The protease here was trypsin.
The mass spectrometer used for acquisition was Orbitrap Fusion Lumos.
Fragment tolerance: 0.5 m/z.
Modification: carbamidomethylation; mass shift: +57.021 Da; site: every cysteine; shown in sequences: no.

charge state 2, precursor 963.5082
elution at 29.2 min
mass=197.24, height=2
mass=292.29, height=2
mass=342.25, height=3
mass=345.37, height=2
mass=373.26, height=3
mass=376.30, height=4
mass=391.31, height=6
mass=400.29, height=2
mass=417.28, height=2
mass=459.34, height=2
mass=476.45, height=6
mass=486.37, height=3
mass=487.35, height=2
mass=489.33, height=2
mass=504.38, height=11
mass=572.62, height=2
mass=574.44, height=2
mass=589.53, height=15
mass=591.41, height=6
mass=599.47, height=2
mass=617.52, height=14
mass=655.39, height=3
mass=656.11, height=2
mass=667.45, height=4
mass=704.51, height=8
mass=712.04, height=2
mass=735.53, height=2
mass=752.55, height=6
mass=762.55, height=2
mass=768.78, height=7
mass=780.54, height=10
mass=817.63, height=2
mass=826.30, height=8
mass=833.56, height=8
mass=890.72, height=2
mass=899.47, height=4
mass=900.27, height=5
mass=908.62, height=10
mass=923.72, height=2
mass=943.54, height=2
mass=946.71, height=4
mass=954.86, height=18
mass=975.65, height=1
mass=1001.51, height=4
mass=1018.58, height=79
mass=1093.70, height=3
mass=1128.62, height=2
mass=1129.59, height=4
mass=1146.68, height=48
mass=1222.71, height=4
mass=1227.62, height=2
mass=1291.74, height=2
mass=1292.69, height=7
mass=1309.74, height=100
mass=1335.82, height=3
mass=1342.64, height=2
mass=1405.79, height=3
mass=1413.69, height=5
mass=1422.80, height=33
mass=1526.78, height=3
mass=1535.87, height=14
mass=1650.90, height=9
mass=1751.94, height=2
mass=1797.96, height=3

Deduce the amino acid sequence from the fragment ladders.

At charge 2+, a precursor m/z of 963.5082 gives a neutral mass of 1925.002 Da.

From the C-terminus, the y series, with water plus one proton (19.018) as its origin:
y 417.28: +398.26 = a gap, left open
y 591.41: +174.13 = maybe S + S
y 704.51: +113.10 = L/I
y 833.56: +129.05 = E
y 1018.58: +185.02 = maybe A + N, or G + K/Q; order not shown
y 1146.68: +128.10 = K/Q
y 1309.74: +163.06 = Y
y 1422.80: +113.06 = L/I
y 1535.87: +113.07 = L/I
y 1650.90: +115.03 = D
y 1797.96: +147.06 = F
Difference between MH+ and the last y ion: 128.05 = K/Q

b series, read from the N-terminus, beginning at a proton (1.007):
b 391.31: +390.30 = a gap, left open
b 617.52: +226.21 = maybe E + P, or L/I + L/I; order not shown
b 780.54: +163.02 = Y
b 908.62: +128.08 = K/Q
b 1093.70: +185.08 = maybe A + N, or G + K/Q; order not shown
b 1222.71: +129.01 = E
b 1335.82: +113.11 = L/I
b 1751.94: +416.12 = a gap, left open
Beyond the last b ion, up to the whole peptide (MH+, less water): 156.06 = R

Given the precursor mass, the b ion at 1751.94 and the y ion at 417.28 break bonds that are 242.20 apart: maybe E + L/I, or K/Q + N; order not shown

So far the sequence reads (K/Q)FDLLY(K/Q)[185.08 Da]EL[174.13 Da][242.20 Da]R, with masses in place of the unread parts. L stands for leucine or isoleucine, which have the same mass.

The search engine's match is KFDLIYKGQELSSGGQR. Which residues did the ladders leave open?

185.08 = GQ (calculated 185.080)
174.13 = SS (calculated 174.064)
242.20 = GGQ (calculated 242.102)
Whole peptide: calculated 1925.001 Da, measured 1925.002.

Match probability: 0.99
Fragment matches:
y3-H2O: 342.25
b3-H2O: 373.26
b3: 391.31
y4-NH3: 400.29
y4: 417.28
a4: 476.45
y5 or b4: 504.38
a5: 589.53
y6: 591.41
b5-H2O: 599.47
b5: 617.52
y12++: 655.39
y7: 704.51
a6: 752.55
b6-H2O: 762.55
y14++: 768.78
b6: 780.54
y15++: 826.30
y8: 833.56
y16++: 899.47
b7: 908.62
y9-H2O: 943.54
prec-H2O++: 954.86
y10-NH3: 1001.51
y10: 1018.58
b9: 1093.70
y11-H2O: 1128.62
y11-NH3: 1129.59
y11: 1146.68
b10: 1222.71
y12-H2O: 1291.74
y12-NH3: 1292.69
y12: 1309.74
b11: 1335.82
y13: 1422.80
y14: 1535.87
y15: 1650.90
b16: 1751.94
y16: 1797.96